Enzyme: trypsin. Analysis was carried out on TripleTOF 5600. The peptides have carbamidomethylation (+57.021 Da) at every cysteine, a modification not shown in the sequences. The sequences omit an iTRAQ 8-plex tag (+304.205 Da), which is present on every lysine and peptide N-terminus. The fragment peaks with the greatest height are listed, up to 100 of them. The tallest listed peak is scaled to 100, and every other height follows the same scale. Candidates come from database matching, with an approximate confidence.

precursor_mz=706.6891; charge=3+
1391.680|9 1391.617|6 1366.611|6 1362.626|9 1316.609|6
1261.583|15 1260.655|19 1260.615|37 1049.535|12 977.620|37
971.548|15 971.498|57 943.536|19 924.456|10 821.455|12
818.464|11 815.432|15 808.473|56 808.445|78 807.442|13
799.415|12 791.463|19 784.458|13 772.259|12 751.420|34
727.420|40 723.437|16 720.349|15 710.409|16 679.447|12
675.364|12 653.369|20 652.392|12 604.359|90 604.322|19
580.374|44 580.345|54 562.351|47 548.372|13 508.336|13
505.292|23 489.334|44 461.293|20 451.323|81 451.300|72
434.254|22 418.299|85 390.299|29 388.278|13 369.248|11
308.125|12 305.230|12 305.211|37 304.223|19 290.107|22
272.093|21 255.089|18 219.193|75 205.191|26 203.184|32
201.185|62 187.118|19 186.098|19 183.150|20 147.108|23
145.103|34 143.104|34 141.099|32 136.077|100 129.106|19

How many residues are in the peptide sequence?
Length: 13 residues.

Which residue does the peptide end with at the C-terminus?
Lysine, i.e. K.

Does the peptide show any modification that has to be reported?
The answer is no.

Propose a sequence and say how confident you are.
LADFGYSSDMFEK
How sure: high

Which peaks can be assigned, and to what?
immonium Y at 136.077, intact tag at 305.211, int. GYS at 308.125, a_1 at 390.299, b_1 at 418.299, y_1 at 451.323, b_2 at 489.334, y_2-H2O at 562.351, b_3 at 604.359, y_3-NH3 at 710.409, y_3 at 727.420, b_4 at 751.420, b_5 at 808.445, b_6 at 971.498, b_9 at 1260.615

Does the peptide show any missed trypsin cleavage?
It has none.

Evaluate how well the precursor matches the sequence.
Error -6.9 ppm vs. calculated m/z 706.6940.